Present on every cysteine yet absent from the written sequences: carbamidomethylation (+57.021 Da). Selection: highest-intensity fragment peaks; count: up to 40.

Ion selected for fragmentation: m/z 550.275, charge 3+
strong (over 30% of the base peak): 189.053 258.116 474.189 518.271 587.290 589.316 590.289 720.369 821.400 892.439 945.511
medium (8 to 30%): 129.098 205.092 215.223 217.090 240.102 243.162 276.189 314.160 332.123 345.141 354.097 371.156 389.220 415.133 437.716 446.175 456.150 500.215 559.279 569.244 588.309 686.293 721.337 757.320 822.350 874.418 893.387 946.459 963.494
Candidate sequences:
1. SEQEIVAATMAELEK (very strong, 99%)
Mods: none
Molecular formula: C69H117N17O27S
Matched intensity: 55%
Backbone bonds with an ion: 10 of 14
From protein: Phytoene dehydrogenase (Tery_4011, Q10XJ3)
Location: 363-377
Stretches of unproven order: S1-E2, E12-K15
Ion assignments: 518.271 y4+, 589.316 y5+, 720.369 y6+, 821.400 y7+, 892.439 y8+, 963.494 y9+, 588.309 y11++, 217.090 b2+, 345.141 b3+, 474.189 b4+, 587.290 b5+, 874.418 y8-H2O+, 437.716 y8-H2O++, 946.459 y9-NH3+, 569.244 b5-H2O+, 559.279 a5+, 332.123 int MAE

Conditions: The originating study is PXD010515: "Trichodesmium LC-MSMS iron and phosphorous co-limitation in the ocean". Sample source (organism): Trichodesmium erythraeum IMS101. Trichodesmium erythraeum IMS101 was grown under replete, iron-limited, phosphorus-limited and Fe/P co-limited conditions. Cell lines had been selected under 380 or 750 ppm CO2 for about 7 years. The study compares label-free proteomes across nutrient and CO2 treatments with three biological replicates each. Sample details: strain: IMS101. Enzymatic digestion was performed using trypsin. MS used: Orbitrap Fusion.